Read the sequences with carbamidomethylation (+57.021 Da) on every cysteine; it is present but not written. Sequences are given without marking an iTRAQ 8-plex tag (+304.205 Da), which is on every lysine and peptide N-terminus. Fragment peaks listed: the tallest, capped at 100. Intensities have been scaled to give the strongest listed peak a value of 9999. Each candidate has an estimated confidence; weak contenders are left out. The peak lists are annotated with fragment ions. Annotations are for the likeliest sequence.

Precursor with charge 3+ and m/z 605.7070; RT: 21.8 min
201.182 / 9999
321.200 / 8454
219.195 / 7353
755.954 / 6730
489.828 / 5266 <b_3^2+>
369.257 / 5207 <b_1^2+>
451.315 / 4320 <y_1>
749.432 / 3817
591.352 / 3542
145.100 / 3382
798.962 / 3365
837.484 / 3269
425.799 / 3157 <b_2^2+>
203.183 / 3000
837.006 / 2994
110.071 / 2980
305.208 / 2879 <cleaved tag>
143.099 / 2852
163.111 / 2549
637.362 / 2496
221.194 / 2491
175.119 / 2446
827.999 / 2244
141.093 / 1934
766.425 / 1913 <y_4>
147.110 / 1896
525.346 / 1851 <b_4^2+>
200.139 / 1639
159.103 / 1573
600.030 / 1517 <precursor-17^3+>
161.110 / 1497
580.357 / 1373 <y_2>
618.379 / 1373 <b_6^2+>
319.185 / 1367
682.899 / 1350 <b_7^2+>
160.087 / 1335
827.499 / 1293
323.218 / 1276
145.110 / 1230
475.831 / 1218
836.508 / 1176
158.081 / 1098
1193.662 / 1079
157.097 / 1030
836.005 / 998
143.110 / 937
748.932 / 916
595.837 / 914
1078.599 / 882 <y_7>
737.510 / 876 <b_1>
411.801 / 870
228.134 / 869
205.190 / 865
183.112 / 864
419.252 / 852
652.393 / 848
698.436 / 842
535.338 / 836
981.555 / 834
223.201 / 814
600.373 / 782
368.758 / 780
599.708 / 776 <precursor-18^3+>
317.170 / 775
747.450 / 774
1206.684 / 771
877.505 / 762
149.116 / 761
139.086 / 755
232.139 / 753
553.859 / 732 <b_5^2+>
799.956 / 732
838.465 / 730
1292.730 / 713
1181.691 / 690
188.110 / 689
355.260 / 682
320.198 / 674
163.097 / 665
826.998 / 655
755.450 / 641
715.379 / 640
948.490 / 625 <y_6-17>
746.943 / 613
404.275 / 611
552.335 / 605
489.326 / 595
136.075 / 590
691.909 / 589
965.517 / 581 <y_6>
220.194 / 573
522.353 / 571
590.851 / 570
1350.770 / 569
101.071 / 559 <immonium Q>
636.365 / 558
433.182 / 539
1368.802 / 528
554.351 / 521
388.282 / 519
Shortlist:
#1 KLQAGEEK (99%)
Mods: only the fixed ones; Molecular formula: C59[13C]21H139N20[15N]3O23; Calculated mass: 1814.1030 Da; Bonds covered: 7 of 7; From protein: Lysosomal protein NCU-G1 (C7M84_024162, A0A3R7QY22); Residues: 92-99; Taxon: Penaeus vannamei

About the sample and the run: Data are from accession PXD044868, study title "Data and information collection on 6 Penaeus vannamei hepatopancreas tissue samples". The sample under study is from Penaeus vannamei. Recorded for this sample: material: hepatopancreas; treatment: white spot syndrome virus infection; time: 12 h post infection. The peptides come from proteins digested with trypsin. MS/MS acquired on Q Exactive HF.